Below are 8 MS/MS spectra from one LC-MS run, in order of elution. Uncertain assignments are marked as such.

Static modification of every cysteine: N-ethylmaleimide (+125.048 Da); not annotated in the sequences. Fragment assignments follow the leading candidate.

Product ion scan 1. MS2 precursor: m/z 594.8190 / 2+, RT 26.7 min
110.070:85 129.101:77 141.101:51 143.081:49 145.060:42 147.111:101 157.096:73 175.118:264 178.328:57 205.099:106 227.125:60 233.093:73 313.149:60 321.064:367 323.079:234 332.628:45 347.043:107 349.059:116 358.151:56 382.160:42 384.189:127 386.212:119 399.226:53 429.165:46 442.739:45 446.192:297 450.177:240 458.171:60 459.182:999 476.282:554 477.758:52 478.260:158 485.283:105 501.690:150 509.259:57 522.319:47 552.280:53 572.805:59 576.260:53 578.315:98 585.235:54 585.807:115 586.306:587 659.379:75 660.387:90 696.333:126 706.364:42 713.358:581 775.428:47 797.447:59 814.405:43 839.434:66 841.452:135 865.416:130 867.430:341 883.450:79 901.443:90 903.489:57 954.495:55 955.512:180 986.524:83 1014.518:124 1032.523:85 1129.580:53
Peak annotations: 175.12 = y1+, 476.28 = y4+, 775.43 = y7+, 903.49 = y8+, 1032.52 = y9+, 713.36 = b6+, 814.41 = b7+, 901.44 = b8+, 1014.52 = b9+, 696.33 = b6-NH3+, 386.21 = a3+, 986.52 = a9+, 585.81 = parent-H2O++, 586.31 = parent-NH3++
Top candidate: REQLADTSLR, 95%

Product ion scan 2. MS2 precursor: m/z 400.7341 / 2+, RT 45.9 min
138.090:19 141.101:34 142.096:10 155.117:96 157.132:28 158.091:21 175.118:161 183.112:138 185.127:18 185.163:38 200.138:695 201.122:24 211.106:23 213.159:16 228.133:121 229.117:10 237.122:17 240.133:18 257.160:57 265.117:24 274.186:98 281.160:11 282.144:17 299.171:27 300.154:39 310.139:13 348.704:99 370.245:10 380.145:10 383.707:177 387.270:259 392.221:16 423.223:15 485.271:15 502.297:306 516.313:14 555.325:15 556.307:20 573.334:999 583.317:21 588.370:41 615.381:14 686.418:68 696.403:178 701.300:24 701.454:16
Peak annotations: 175.12 = y1+, 274.19 = y2+, 387.27 = y3+, 502.30 = y4+, 573.33 = y5+, 686.42 = y6+, 228.13 = b2+, 299.17 = b3+, 158.09 = y1-NH3+, 257.16 = y2-NH3+, 370.25 = y3-NH3+, 485.27 = y4-NH3+, 555.33 = y5-H2O+, 556.31 = y5-NH3+, 211.11 = b2-NH3+, 281.16 = b3-H2O+, 282.14 = b3-NH3+, 200.14 = a2+, 392.22 = parent-NH3++, 157.13 = LA-CO internal, 185.13 = LA internal, 185.16 = IV-CO internal, 201.12 = DI-CO internal, 213.16 = IV internal, 229.12 = DI internal, 300.15 = LAD internal
Top candidate: NLADIVR, 80%; alternatively NLADLVR, 15%
These differ only by I and L, which have the same mass.

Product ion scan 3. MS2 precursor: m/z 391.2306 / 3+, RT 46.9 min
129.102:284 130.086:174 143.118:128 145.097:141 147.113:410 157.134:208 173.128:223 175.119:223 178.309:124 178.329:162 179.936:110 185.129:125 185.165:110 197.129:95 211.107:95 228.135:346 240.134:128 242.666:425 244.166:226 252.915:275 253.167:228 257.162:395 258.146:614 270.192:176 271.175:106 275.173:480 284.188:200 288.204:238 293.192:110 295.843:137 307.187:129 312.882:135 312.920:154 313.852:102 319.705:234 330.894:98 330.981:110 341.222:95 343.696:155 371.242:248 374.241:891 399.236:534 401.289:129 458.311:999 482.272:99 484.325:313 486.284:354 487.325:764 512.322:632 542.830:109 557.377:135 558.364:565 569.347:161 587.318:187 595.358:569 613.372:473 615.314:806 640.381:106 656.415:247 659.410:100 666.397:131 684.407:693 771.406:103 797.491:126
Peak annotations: 175.12 = y1+, 288.20 = y2+, 401.29 = y3+, 458.31 = y4+, 557.38 = y5+, 486.28 = y8++, 542.83 = y9++, 615.31 = b5+, 771.41 = b7+, 271.18 = y2-NH3+, 399.24 = y7-H2O++, 173.13 = a2+, 587.32 = a5+
Top candidate: SLREEVGLLR, 98%
Likely also present: IRELTALVQK [z=3] - 147.11 = y1+, 270.19 = b2+, 275.17 = y2+, 374.24 = y3+, 487.33 = y4+, 512.32 = b4+, 558.36 = y5+, 613.37 = b5+, 659.41 = y6+, 684.41 = b6+, 797.49 = b7+

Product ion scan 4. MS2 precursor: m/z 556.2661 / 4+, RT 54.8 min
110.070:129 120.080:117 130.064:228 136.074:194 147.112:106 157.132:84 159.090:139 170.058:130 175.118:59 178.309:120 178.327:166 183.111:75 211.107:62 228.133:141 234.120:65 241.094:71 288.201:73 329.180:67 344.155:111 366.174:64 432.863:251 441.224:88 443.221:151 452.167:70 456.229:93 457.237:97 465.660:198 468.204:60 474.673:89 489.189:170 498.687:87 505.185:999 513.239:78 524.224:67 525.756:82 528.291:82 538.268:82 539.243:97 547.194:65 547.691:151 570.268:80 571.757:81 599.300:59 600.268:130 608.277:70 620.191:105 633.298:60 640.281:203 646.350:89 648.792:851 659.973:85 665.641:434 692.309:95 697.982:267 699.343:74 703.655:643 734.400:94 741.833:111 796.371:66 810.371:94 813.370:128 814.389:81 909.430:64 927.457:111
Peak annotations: 175.12 = y1+, 456.23 = y4+, 570.27 = y5+, 813.37 = y7+, 571.76 = y10++, 600.27 = y11++, 648.79 = y12++, 432.86 = y12+++, 741.83 = y14++, 810.37 = y15++, 665.64 = y18+++, 703.66 = y19+++, 228.13 = b2+, 640.28 = y12-NH3++, 211.11 = b2-NH3+, 366.17 = DLH internal, 513.24 = FDLH internal, 110.07 = imm(H), 120.08 = imm(F), 159.09 = imm(W)
Top candidate: INFDLHSVPGSQNGWNHSGR, 99%

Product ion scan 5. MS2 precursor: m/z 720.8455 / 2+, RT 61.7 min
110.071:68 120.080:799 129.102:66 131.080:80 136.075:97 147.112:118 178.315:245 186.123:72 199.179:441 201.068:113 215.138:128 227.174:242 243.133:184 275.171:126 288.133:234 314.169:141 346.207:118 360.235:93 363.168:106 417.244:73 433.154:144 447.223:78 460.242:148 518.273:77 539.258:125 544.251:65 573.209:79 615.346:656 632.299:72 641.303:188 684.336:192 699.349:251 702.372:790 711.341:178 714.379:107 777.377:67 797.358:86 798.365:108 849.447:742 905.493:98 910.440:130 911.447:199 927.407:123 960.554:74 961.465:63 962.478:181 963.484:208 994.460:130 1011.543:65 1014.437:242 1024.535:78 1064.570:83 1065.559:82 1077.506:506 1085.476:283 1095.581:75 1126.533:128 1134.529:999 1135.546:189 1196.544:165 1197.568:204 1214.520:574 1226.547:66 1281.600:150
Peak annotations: 147.11 = y1+, 699.35 = y5+, 927.41 = y6+, 1014.44 = y7+, 1085.48 = y8+, 1214.52 = y9+, 227.17 = b2+, 129.10 = y1-H2O+, 199.18 = a2+
Top candidate: LIEASCPCQVK, 95%

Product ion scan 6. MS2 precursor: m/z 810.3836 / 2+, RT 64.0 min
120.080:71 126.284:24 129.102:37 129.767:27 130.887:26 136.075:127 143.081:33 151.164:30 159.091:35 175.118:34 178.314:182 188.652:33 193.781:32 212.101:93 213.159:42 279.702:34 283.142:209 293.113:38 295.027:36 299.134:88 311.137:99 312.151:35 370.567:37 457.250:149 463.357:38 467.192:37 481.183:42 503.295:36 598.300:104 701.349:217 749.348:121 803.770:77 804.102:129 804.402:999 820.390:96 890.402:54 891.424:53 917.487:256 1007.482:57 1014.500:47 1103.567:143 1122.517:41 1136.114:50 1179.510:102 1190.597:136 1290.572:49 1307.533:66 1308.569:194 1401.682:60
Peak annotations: 175.12 = y1+, 457.25 = y4+, 804.40 = y7+, 917.49 = y8+, 1103.57 = y9+, 1190.60 = y10+, 1401.68 = y12+, 701.35 = y12++, 212.10 = PN internal, 283.14 = PQG internal, 299.13 = PNS internal, 598.30 = PNSWL internal, 136.08 = imm(Y), 159.09 = imm(W)
Top candidate: SMPNSWLPSYPQGR, 99%

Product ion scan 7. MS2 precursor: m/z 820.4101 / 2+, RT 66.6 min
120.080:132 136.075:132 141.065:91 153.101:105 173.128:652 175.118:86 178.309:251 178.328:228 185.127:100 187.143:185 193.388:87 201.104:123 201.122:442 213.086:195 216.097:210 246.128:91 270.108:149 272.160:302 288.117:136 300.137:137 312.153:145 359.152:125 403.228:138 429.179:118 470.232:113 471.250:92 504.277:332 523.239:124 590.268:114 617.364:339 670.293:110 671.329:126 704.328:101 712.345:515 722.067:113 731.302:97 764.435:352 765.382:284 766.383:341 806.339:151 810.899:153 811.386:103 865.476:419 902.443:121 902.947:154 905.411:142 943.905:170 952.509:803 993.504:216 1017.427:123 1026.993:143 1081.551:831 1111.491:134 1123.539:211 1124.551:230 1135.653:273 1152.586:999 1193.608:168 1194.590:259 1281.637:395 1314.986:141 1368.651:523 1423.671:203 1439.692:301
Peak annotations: nothing assigned
Top candidate: unassigned

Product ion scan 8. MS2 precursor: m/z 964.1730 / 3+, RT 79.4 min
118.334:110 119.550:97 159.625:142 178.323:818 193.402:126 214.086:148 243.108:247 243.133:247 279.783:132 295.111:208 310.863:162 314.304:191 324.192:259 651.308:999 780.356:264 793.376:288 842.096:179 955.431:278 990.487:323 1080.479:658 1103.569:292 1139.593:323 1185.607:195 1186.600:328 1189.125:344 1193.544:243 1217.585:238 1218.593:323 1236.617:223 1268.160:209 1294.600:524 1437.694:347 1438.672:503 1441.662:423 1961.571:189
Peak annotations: nothing assigned
Top candidate: no peptide assigned

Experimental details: The study covers Yarrowia lipolytica and Rhodotorula toruloides. Sample details: strain: IFO0880; material: cells; method: label-free data-dependent acquisition, Orbitrap Fusion Lumos. The protease here was trypsin. Precursors were fragmented using HCD.